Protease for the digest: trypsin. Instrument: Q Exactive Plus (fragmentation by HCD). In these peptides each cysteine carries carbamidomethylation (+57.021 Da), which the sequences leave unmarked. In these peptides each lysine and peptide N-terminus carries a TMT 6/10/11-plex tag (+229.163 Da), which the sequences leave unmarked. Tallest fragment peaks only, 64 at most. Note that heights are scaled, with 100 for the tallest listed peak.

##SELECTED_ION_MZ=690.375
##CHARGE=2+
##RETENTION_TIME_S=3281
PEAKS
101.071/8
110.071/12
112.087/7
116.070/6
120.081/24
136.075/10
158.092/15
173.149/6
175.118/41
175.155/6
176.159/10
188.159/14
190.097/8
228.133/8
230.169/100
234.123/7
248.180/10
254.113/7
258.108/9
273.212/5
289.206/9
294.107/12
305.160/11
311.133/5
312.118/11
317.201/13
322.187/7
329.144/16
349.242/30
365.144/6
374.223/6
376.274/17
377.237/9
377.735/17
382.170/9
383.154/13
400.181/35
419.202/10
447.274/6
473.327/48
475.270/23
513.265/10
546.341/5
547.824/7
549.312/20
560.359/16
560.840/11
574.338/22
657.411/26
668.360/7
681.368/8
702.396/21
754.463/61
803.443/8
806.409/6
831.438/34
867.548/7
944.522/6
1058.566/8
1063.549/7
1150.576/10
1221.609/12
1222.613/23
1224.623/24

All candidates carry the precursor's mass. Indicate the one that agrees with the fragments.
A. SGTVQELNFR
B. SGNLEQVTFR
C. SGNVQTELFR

SGTVQELNFR, choice A. The matched b and y ions number 13 for A, 6 for B and 6 for C.

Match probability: 99%
Peak labels:
y1	175.118
y2	322.187
y4	549.312
y6	806.409
y9	1063.549
b1	317.201
b2	374.223
b3	475.270
b4	574.338
b5	702.396
b6	831.438
b7	944.522
b8	1058.566
y1-NH3	158.092
y2-NH3	305.160
y3-NH3	419.202
a1	289.206
a3	447.274
a4	546.341
a6	803.443
prec-H2O 2+	681.368
immonium Q	101.071
immonium R-NH3	112.087
immonium F	120.081
whole tag	230.169